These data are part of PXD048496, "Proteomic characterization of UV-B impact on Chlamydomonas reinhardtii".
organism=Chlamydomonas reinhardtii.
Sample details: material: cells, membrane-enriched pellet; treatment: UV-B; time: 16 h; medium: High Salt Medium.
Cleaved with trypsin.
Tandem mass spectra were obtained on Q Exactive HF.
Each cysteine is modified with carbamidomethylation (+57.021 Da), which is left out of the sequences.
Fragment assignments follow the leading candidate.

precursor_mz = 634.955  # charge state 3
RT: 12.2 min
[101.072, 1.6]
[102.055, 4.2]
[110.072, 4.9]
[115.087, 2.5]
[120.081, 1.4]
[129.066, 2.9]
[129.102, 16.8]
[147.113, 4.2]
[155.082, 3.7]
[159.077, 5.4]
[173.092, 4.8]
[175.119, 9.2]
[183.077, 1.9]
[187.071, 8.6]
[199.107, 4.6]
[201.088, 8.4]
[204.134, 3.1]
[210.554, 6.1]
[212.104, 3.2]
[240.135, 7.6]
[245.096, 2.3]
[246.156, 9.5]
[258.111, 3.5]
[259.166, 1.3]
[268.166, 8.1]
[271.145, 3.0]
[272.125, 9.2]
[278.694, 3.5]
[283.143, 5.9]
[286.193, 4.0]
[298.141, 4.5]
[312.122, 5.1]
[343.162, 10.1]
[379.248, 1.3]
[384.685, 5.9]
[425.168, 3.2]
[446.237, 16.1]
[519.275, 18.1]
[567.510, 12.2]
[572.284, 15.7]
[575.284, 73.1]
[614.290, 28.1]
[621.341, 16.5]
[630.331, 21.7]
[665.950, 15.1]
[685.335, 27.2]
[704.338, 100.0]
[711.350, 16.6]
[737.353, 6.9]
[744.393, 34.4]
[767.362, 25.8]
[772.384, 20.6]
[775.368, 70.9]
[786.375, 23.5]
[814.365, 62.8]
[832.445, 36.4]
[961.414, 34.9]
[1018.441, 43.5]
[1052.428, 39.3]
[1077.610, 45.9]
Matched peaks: 175.119 [y1]; 246.156 [y2]; 446.237 [y4]; 575.284 [y5]; 775.368 [y7]; 961.414 [y9]; 1018.441 [y10]; 272.125 [b5^2]; 614.290 [b6]; 685.335 [b7]; 343.162 [b7^2]; 814.365 [b8]; 786.375 [a8]; 258.111 [internal-EAG]; 102.055 [immonium E]
Peptide call: GRAEEAAEAGGEAEEAEAR, confident
Modifications: none; Formula: C74H119N25O34; Monoisotopic mass: 1901.8351 Da; Share of listed intensity explained: 43%; Protein: Uncharacterized protein (CHLRE_07g357450v5, A0A2K3DLS5); Residues: 340-358